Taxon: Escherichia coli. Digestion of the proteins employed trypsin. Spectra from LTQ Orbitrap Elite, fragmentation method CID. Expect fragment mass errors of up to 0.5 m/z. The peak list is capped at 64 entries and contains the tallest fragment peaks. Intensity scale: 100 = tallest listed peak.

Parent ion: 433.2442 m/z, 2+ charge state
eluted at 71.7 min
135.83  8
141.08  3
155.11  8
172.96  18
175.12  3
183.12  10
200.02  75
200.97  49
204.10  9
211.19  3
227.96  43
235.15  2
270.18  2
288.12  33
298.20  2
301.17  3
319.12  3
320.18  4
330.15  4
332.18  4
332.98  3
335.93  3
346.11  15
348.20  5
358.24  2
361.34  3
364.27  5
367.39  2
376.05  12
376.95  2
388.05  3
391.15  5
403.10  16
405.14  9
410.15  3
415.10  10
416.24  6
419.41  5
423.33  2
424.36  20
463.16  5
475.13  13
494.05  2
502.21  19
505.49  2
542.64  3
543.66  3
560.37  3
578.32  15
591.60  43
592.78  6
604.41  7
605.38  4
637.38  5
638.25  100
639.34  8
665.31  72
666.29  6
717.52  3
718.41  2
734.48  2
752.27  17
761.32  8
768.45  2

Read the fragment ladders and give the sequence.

For precursor m/z 433.2442 and charge 2+: neutral mass 864.474 Da.

Starting from water plus a proton (19.018), the y series reads from the C-terminus:
y1 175.12: +156.10 = R
y2 288.12: +113.00 = L/I
y3 403.10: +114.98 = D
y4 502.21: +99.11 = V
y5 665.31: +163.10 = Y
y6 752.27: +86.96 = S
End of the y ladder to MH+: 113.21 = L/I

b ladder (N-terminus first), start = proton (1.007):
b? 463.16: +462.15 = a gap that this step does not resolve
b? 578.32: +115.16 = D
From: last b ion; to: whole peptide (MH+ - H2O); difference: 269.15 = a gap that may be L/I + R (this step gives no order)

With a calculated mass of 864.471 Da, ISYVDLR is the matched peptide. These steps cannot tell L from I.

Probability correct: 0.99
Assigned peaks: 172.96 -> a2 | 175.12 -> y1 | 183.12 -> b2-H2O | 270.18 -> y2-H2O | 288.12 -> y2 | 346.11 -> b3-H2O | 403.10 -> y3 | 424.36 -> parent-H2O²⁺ | 463.16 -> b4 | 502.21 -> y4 | 578.32 -> b5 | 665.31 -> y5 | 666.29 -> y5 iso1 | 752.27 -> y6